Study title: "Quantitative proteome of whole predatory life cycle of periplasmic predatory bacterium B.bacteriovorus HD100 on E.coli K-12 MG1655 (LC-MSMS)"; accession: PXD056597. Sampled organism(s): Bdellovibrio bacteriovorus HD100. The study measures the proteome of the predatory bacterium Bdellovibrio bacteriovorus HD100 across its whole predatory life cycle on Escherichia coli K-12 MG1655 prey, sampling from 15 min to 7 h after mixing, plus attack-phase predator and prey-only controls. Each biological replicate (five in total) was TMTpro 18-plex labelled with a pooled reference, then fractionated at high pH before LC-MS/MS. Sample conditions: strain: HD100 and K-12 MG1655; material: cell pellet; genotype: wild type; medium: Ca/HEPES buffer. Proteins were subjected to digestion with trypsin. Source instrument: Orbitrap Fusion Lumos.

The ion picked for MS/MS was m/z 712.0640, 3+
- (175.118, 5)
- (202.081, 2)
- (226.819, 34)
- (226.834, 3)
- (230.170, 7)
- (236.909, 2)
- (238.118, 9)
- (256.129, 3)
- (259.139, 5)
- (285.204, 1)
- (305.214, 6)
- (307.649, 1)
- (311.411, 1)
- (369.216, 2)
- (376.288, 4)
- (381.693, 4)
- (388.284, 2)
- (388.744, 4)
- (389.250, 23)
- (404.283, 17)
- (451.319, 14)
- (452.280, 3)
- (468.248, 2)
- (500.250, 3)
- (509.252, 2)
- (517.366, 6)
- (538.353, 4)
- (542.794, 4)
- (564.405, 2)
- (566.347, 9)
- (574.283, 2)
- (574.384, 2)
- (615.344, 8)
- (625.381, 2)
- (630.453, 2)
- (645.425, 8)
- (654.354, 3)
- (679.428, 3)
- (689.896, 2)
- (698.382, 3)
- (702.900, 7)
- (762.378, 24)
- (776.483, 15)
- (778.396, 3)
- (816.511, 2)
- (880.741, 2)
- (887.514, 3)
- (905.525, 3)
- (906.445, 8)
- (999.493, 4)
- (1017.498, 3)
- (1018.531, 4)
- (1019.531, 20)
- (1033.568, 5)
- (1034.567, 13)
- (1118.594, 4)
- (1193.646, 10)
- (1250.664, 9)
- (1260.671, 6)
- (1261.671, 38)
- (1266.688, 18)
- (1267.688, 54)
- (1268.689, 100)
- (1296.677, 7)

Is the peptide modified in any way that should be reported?
Yes. Modification list: a TMTpro tag on the N-terminus, oxidation on M3 and a TMTpro tag on K13.

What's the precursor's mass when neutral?
In daltons, 2133.170, from (m/z − 1.00728) × 3.

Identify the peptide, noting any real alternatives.
1) [+304.2071]-FYM[+15.9949]PGTLVEPLDK[+304.2071] | 0.99

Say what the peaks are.
y1 = 451.319, y2 = 566.347, y3 = 679.428, y4 = 776.483, y4++ = 388.744, y5 = 905.525, b1 = 452.280, b2 = 615.344, b3 = 762.378, b6 = 1017.498, y5-H2O = 887.514, b3-CH4SO = 698.382, b6-H2O = 999.493, tag ion = 305.214
Probable second peptide in the scan: [+304.2071]-VLGAWSDLTR, 2+, precursor 711.41. Ions: y1 = 175.118, y3 = 389.250, b2 = 517.366, b3 = 574.384, b4 = 645.425, y9 = 1018.531, b7 = 1033.568